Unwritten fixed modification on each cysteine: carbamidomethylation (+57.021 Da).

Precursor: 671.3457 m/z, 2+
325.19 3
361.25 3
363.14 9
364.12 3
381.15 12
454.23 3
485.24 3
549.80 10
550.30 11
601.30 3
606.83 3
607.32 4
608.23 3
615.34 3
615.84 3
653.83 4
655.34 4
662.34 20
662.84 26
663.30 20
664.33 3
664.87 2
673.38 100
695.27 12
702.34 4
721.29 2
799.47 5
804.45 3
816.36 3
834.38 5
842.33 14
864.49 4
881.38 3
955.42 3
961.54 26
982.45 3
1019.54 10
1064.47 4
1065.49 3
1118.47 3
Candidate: ENHPENLFTIK, confident
Modified residues: none | Molecular formula: C60H92N16O19 | Monoisotopic mass: 1340.6725 Da | Precursor mass error: +3.3 ppm | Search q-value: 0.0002 | Residues whose order the peaks leave open: E5-N6, T9-K11
Annotation:
325.19 3 n/a
361.25 3 y3
363.14 9 b3-H2O
364.12 3 b3-NH3
381.15 12 b3
454.23 3 int(PENL)
485.24 3 n/a
549.80 10 y9^2
550.30 11 y9^2 13C
601.30 3 int(PENLF)
606.83 3 y10^2
607.32 4 y10^2 13C
608.23 3 n/a
615.34 3 n/a
615.84 3 n/a
653.83 4 n/a
655.34 4 n/a
662.34 20 parent-H2O^2
662.84 26 parent-NH3^2
663.30 20 n/a
664.33 3 n/a
664.87 2 n/a
673.38 100 n/a
695.27 12 n/a
702.34 4 int(PENLFT)
721.29 2 b6
799.47 5 n/a
804.45 3 n/a
816.36 3 b7-H2O
834.38 5 b7
842.33 14 n/a
864.49 4 y7
881.38 3 n/a
955.42 3 n/a
961.54 26 y8
982.45 3 n/a
1019.54 10 n/a
1064.47 4 n/a
1065.49 3 n/a
1118.47 3 n/a

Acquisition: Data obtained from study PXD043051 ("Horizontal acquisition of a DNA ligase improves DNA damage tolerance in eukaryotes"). Derived from Adineta vaga. Recorded for this sample: material: whole animal soluble protein extract. Enzymatic digestion was performed using trypsin. The mass spectrometer was timsTOF Pro.